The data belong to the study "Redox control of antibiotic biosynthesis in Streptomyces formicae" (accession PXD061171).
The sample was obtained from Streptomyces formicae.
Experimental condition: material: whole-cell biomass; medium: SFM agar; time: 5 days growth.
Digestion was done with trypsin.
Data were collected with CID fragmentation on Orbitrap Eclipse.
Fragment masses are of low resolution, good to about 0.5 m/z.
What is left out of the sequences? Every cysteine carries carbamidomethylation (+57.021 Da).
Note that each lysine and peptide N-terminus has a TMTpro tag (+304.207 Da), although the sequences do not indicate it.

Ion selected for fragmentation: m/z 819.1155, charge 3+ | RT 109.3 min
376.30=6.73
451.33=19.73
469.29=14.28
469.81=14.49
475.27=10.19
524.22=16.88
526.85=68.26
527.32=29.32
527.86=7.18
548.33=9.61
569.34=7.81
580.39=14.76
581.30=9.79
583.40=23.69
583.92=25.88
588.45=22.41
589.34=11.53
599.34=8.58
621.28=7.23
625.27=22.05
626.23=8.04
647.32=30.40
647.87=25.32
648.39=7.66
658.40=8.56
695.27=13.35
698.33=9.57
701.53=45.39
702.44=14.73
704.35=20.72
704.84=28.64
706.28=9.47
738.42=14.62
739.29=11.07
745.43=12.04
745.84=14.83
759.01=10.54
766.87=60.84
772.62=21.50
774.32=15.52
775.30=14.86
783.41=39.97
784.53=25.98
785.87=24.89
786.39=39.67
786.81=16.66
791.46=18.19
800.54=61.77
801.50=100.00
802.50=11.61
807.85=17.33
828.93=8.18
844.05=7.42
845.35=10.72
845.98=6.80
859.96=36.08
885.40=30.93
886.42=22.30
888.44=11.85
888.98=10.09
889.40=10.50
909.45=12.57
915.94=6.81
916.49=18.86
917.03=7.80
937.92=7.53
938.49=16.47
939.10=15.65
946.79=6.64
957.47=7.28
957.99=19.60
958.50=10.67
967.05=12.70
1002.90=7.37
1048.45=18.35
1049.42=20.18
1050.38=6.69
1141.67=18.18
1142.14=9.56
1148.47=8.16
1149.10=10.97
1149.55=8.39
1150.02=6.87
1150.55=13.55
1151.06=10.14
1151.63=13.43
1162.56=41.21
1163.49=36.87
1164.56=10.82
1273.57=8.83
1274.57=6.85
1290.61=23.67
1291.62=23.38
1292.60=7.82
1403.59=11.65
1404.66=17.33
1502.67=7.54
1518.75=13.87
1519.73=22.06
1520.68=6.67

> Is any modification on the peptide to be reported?
No, nothing to report.

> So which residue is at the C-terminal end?
That is arginine (R).

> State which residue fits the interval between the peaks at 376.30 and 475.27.
Taking the difference yields 98.97, in agreement with valine (V), residue mass 99.07.

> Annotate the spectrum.
b1+ = 376.30 | b6++ = 469.29 | b2+ = 475.27 | y4+ = 524.22 | b7++ = 526.85 | b8++ = 583.40 | b3+ = 588.45 | b3+ isotope = 589.34 | y5+ = 625.27 | y5+ isotope = 626.23 | b9++ = 647.32 | b4+ = 701.53 | b10++ = 704.35 | y6+ = 738.42 | b11++ = 786.39 | b5+ = 800.54 | b12++ = 859.96 | y7+ = 885.40 | y7+ isotope = 886.42 | b13++ = 916.49 | b14-H2O++ = 957.47 | y8+ = 1048.45 | y9+ = 1162.56 | y9+ isotope = 1163.49 | y10-NH3+ = 1273.57 | y10-NH3+ isotope = 1274.57 | y10+ = 1290.61 | y10+ isotope = 1291.62 | y12+ = 1518.75

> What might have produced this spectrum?
  AVLLVHDLQNYFLTAYDR - near certain

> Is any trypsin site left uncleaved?
None present.

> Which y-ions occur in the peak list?
y4, y5, y6, y7, y8, y9, y10 and y12.

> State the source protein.
Isochorismatase of siderophore biosynthesis (KY5_3431, A0A291Q9S4), residues 31 to 48.